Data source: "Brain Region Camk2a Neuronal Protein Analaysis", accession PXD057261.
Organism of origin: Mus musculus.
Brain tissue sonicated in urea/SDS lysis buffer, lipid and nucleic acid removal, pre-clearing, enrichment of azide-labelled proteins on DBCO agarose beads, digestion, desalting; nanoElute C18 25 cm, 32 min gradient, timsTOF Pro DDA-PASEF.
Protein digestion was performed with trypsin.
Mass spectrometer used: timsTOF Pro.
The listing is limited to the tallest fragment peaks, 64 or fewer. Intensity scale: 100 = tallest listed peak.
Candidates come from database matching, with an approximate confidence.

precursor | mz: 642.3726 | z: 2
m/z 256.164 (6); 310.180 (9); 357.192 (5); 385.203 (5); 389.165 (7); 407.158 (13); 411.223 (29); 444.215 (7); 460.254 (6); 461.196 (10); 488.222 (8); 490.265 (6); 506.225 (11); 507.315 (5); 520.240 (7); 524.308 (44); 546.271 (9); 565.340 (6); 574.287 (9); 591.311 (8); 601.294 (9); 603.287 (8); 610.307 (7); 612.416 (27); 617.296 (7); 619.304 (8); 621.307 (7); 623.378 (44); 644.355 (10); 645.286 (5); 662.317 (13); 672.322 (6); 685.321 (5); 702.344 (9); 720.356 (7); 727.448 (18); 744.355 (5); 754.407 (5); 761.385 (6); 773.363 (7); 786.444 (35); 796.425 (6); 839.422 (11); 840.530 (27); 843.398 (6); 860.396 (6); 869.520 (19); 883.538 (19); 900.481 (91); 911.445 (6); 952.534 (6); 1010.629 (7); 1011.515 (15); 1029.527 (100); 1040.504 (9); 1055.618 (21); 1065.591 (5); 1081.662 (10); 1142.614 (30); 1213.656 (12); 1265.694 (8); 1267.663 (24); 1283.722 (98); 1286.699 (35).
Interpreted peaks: {"840.53": "y7", "612.42": "y5", "727.45": "y6", "1081.66": "y10", "1010.63": "y9", "444.22": "b5", "672.32": "b7"}
Sequences that fit:
  DSAGLLDPVLRK - 90%
Chemical formula: C56H98N16O18 | Monoisotopic mass: 1282.7245 Da | Matched intensity: 10% | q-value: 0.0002 | Taxon: Mus musculus | Order not fixed by the main ion series: D1-S2, G4-L5, P8-K12